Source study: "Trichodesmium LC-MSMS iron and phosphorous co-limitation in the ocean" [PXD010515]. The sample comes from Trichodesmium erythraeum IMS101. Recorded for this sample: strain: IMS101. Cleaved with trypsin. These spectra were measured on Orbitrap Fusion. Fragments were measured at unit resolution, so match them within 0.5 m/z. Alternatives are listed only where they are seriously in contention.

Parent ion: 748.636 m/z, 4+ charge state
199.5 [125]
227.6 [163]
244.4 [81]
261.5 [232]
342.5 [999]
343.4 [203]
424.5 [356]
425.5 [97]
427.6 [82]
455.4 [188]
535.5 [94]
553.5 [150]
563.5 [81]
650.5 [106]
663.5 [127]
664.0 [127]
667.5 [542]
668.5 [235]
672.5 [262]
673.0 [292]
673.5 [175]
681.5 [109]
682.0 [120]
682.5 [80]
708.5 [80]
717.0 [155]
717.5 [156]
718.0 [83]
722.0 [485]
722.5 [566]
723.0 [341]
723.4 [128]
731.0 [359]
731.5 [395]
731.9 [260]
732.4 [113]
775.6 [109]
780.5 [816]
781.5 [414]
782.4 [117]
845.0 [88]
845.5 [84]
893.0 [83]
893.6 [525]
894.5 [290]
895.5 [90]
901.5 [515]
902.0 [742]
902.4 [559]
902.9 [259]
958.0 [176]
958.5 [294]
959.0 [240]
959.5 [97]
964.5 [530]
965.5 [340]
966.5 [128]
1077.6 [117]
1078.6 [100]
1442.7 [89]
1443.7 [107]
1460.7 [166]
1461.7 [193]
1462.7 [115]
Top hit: LPNTHLVMHGSSSVPEDLLAIINEYGGK - 0.99
PTMs: none
Monoisotopic mass: 2990.5172 Da
Intensity explained: 44%
Backbone bonds with an ion: 13 of 27
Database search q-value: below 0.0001
From protein: Fructose-1,6-bisphosphate aldolase (Tery_4099, Q10XB7)
Location: 224-251
Protein's organism: Trichodesmium erythraeum
Precursor neutral mass: 2990.515 Da
Order not fixed by the main ion series: L1-H5, L6-V7, M8-S13, P15-D17, G26-K28
Marked peaks: y3 = 261.5, y4 = 424.5, y5 = 553.5, y6 = 667.5, y7 = 780.5, y8 = 893.6, y9 = 964.5, y10 = 1077.6, b5 = 563.5, b7 = 775.6, b13²⁺ = 681.5, b14 = 1460.7, b14²⁺ = 731.0, b17²⁺ = 901.5, b18²⁺ = 958.0, y6-NH3 = 650.5, b14-H2O²⁺ = 722.0, y4+i = 425.5, y6+i = 668.5, y7+i = 781.5, y8+i = 894.5, y9+i = 965.5, y10+i = 1078.6